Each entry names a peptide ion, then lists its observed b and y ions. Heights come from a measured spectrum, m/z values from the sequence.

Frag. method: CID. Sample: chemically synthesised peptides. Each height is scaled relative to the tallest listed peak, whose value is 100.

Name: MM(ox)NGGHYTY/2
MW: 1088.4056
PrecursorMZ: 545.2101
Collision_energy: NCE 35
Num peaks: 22
182.081 17 y1
279.083 21 b2
283.129 18 y2
292.129 1 y4^2
322.618 1 b6^2
349.151 1 y6^2
393.126 5 b3
404.149 11 b7^2
406.172 2 y7^2
446.192 69 y3
450.148 3 b4
454.673 100 b8^2
479.690 11 y8^2
507.169 99 b5
583.251 3 y4
640.273 5 y5
644.228 13 b6
697.294 12 y6
807.291 22 b7
811.337 56 y7
908.339 25 b8
958.372 8 y8

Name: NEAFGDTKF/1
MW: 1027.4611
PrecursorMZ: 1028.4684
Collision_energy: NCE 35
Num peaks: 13
294.181 2 y2
315.130 24 b3
395.229 34 y3
462.198 18 b4
510.256 11 y4
519.220 7 b5
567.277 35 y5
634.247 46 b6
714.346 64 y6
735.294 62 b7
785.383 100 y7
863.389 31 b8
914.425 11 y8

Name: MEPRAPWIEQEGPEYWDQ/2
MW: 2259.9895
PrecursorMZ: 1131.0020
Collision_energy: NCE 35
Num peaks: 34
448.183 2 y3
514.244 3 b4
585.281 4 b5
611.246 3 y4
682.334 1 b6
684.324 1 b11^2
740.289 1 y5
761.361 1 b13^2
825.883 1 b14^2
837.341 7 y6
868.413 7 b7
894.363 16 y7
907.414 6 b15^2
952.434 1 y15^2
981.497 18 b8
1000.961 100 y16^2
1023.405 7 y8
1057.967 17 b17^2
1065.482 1 y17^2
1110.540 11 b9
1151.464 4 y9
1238.599 10 b10
1280.507 8 y10
1367.641 21 b11
1393.591 3 y11
1424.663 8 b12
1521.715 1 b13
1579.670 1 y12
1650.758 7 b14
1676.723 6 y13
1747.760 3 y14
1813.821 9 b15
1903.861 1 y15
1999.901 1 b16

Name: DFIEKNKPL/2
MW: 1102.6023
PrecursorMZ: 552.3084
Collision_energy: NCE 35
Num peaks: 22
229.155 78 y2
236.150 6 y4^2
263.103 54 b2
300.197 1 y5^2
357.250 8 y3
364.719 5 y6^2
374.187 1 b6^2
376.187 19 b3
421.261 83 y7^2
438.235 3 b7^2
471.293 18 y4
486.761 26 b8^2
494.795 100 y8^2
505.229 18 b4
599.388 44 y5
633.324 6 b5
728.430 73 y6
747.367 17 b6
841.514 35 y7
875.462 63 b7
972.515 1 b8
988.583 1 y8

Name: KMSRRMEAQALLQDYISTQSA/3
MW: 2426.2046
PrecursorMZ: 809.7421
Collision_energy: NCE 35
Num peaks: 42
252.142 1 b4^2
260.143 1 b2
305.146 2 y3
330.192 1 b5^2
347.175 1 b3
406.193 2 y4
460.234 2 b7^2
493.225 4 y5
495.752 2 b8^2
503.276 1 b4
559.781 4 b9^2
595.300 7 b10^2
606.309 4 y6
651.842 14 b11^2
659.377 4 b5
708.384 33 b12^2
769.373 11 y7
772.413 18 b13^2
790.417 2 b6
829.927 41 b14^2
884.400 2 y8
911.459 33 b15^2
919.460 2 b7
968.001 100 b16^2
990.497 1 b8
1011.517 19 b17^2
1012.458 8 y9
1062.040 20 b18^2
1084.542 3 y19^2
1118.556 2 b9
1126.070 43 b19^2
1150.062 4 y20^2
1169.586 1 b20^2
1189.593 1 b10
1238.626 1 y11
1302.677 1 b11
1309.663 1 y12
1415.761 1 b12
1437.722 1 y13
1508.759 1 y14
1543.820 1 b13
1768.842 1 y16

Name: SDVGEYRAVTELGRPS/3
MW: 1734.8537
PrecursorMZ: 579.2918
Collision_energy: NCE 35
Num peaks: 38
203.066 20 b2
203.103 20 y2
265.158 2 y5^2
302.135 9 b3
329.680 1 y6^2
359.156 5 b4
359.204 5 y3
380.203 16 y7^2
404.185 3 b7^2
416.225 95 y4
429.738 2 y8^2
439.704 4 b8^2
465.256 7 y9^2
488.199 8 b5
489.238 43 b9^2
529.309 27 y5
539.762 16 b10^2
543.307 9 y10^2
604.283 30 b11^2
624.838 15 y11^2
658.352 16 y6
660.825 91 b12^2
689.336 20 b13^2
689.360 20 y12^2
717.870 92 y13^2
759.400 48 y7
767.386 100 b14^2
767.405 100 y14^2
807.363 4 b7
815.913 5 b15^2
824.918 2 y15^2
858.468 2 y8
878.400 5 b8
929.505 2 y9
977.469 13 b9
1078.516 2 b10
1207.559 3 b11
1320.643 1 b12

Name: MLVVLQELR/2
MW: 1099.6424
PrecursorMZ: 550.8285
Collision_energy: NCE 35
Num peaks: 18
175.119 5 y1
245.132 45 b2
288.203 15 y2
344.200 49 b3
379.232 1 y6^2
417.246 20 y3
428.766 15 y7^2
443.269 33 b4
485.308 5 y8^2
545.304 39 y4
556.353 3 b5
658.388 66 y5
684.411 11 b6
757.457 85 y6
813.454 11 b7
856.525 100 y7
926.538 14 b8
969.609 5 y8

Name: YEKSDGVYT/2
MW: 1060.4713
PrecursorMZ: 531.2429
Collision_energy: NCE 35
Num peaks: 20
283.129 57 y2
293.113 1 b2
312.137 1 b5^2
340.648 1 b6^2
382.197 1 y3
385.190 1 y7^2
390.182 1 b7^2
421.208 6 b3
439.219 2 y4
449.711 4 y8^2
471.714 64 b8^2
508.240 7 b4
554.246 4 y5
623.267 4 b5
641.278 1 y6
680.289 3 b6
769.373 1 y7
779.357 100 b7
898.415 1 y8
942.420 80 b8

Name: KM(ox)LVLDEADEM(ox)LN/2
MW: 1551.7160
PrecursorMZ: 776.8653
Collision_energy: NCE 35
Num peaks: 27
246.145 6 y2
276.138 2 b2
389.222 6 b3
393.180 11 y3
423.225 1 b7^2
488.290 36 b4
516.258 2 b9^2
522.223 6 y4
580.779 6 b10^2
601.374 46 b5
637.250 15 y5
654.297 83 b11^2
708.287 24 y6
710.839 100 b12^2
716.401 31 b6
837.329 18 y7
845.444 34 b7
916.481 38 b8
952.356 31 y8
1031.508 29 b9
1065.440 43 y9
1160.550 28 b10
1164.509 8 y10
1277.593 4 y11
1307.586 35 b11
1420.670 5 b12
1424.628 1 y12

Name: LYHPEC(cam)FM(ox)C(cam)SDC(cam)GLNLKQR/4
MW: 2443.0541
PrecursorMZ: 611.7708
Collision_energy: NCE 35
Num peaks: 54
175.119 2 y1
182.124 1 y4^3
216.140 1 y3^2
220.138 1 y5^3
256.137 1 b4^2
277.155 2 b2
303.178 3 y2
329.703 3 y5^2
330.183 6 y8^3
386.245 3 y6^2
397.536 5 y10^3
400.673 5 b6^2
414.214 17 b3
431.272 4 y3
450.880 16 y11^3
474.208 18 b7^2
494.771 19 y8^2
499.892 25 y12^3
511.266 5 b4
544.357 9 y4
547.725 77 b8^2
548.915 33 y13^3
552.285 36 y9^2
595.801 82 y10^2
602.258 48 y14^3
627.741 9 b9^2
640.309 9 b5
645.272 2 y15^3
658.399 6 y5
671.257 13 b10^2
675.816 100 y11^2
677.623 42 y16^3
714.635 2 b17^3
723.310 9 y17^3
728.770 12 b11^2
749.334 35 y12^2
757.321 4 b18^3
771.484 3 y6
777.664 6 y18^3
800.340 17 b6
808.785 16 b12^2
822.868 6 y13^2
828.505 1 y7
837.296 2 b13^2
893.838 1 b14^2
947.408 18 b7
967.405 1 y15^2
988.536 1 y8
1007.402 1 b16^2
1094.443 8 b8
1103.563 1 y9
1135.479 1 b18^2
1254.474 1 b9
1341.506 1 b10